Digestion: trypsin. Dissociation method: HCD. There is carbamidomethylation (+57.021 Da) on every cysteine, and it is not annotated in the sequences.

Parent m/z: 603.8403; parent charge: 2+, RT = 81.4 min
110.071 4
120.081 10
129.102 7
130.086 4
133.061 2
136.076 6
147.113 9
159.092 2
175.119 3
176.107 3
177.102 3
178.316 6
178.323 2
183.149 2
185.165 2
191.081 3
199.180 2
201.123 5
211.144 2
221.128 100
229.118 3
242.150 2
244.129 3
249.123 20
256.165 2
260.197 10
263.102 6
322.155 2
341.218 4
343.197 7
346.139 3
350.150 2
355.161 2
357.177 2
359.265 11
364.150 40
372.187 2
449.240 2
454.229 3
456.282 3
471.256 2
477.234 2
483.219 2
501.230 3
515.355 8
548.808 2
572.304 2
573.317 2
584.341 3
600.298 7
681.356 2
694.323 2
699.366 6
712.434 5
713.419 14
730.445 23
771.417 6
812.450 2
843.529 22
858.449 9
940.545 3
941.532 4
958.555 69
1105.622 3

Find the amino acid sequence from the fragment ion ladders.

The precursor ion (m/z 603.8403, charge 2+) has a neutral mass of 1205.666 Da.

y ladder, starting at 19.018 for water plus a proton, read from the C-terminus:
y1 147.113: +128.095 = K
y2 260.197: +113.084 = L/I
y3 359.265: +99.068 = V
y(n) 515.355: +156.090 = a gap that may be R, or G + V (this step gives no order)
y(n) 730.445: +215.090 = a gap that may be N + T, or Q + S (this step gives no order)
y(n) 843.529: +113.084 = L/I
y(n) 958.555: +115.026 = D
y(n) 1105.622: +147.067 = F
Step from the final y ion to the whole peptide (MH+): 101.05 = T

b series, read from the N-terminus, beginning at a proton (1.007):
b2 249.123: +248.116 = a gap that may be F + T (this step gives no order)
b3 364.150: +115.027 = D
b4 477.234: +113.084 = L/I

Together the steps give TFDL[215.090 Da][156.090 Da]VLK, with each open stretch written as its mass. Each L may be isoleucine.

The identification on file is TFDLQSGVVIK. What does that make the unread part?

215.090 = QS (calculated 215.091)
156.090 = GV (calculated 156.090)
Peptide mass: 1205.666 Da (calculated).

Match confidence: 99%
Fragment matches: Imm-F 120.081; y1-H2O 129.102; y1-NH3 130.086; y1 147.113; internal-DL-CO 201.123; a2 221.128; internal-DL 229.118; internal-LQ 242.150; internal-SGV 244.129; b2 249.123; internal-GVV 256.165; y2 260.197; internal-FD 263.102; internal-SGVV 343.197; b3-H2O 346.139; internal-DLQ 357.177; y3 359.265; b3 364.150; internal-QSGV 372.187; a4 449.240; b4 477.234; y5 515.355; y7-H2O 712.434; y7-NH3 713.419; y7 730.445; y8 843.529; y9-H2O 940.545; y9-NH3 941.532; y9 958.555; y10 1105.622